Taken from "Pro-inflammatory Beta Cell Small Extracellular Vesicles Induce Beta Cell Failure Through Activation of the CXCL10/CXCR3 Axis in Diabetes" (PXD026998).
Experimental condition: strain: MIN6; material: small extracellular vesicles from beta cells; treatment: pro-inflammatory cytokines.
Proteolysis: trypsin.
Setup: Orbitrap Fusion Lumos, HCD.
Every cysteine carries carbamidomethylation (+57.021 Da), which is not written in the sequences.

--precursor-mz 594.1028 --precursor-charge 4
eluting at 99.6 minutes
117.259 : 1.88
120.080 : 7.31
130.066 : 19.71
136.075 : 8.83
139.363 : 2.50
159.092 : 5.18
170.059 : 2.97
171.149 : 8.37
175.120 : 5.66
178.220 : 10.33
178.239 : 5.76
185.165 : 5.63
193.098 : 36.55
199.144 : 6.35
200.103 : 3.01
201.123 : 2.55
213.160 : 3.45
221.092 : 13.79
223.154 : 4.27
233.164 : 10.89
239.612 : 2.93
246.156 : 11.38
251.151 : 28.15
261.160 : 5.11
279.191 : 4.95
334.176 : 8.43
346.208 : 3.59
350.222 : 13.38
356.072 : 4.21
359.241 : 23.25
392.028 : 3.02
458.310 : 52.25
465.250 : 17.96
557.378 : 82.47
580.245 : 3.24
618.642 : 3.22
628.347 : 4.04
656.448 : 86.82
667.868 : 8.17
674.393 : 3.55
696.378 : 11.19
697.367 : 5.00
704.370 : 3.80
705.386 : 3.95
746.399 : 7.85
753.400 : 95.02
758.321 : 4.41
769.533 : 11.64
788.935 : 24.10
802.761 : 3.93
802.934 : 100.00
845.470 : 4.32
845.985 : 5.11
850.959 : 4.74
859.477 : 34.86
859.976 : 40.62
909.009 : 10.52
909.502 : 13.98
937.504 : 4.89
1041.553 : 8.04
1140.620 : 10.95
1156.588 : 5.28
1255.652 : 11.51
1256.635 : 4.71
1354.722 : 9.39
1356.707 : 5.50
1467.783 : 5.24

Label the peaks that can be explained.
175.120 y1 +R | 246.156 y2 +A | 359.241 y3 +L | 458.310 y4 +V | 557.378 y5 +V | 279.191 y5^2 | 656.448 y6 +V | 769.533 y7 +L | 251.151 b2 +LH | 350.222 b3 +V | 465.250 b4 +D | 667.868 b11^2 | 696.378 b12^2 +G | 753.400 b13^2 +N | 802.934 b14^2 +V | 859.477 b15^2 +L | 909.009 b16^2 +V | 850.959 b15-NH3^2 | 223.154 a2 | 171.149 internal VV-CO | 185.165 internal VL-CO | 199.144 internal VV | 213.160 internal VL | 120.080 Imm-F | 859.976 b15^2 isotope

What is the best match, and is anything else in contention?
LHVDPENFRLLGNVLVVVLAR
Confidence: very high, 99%

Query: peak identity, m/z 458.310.
The ion y4 accounts for m/z 458.310: the last 4 residues (VLAR), charge 1+.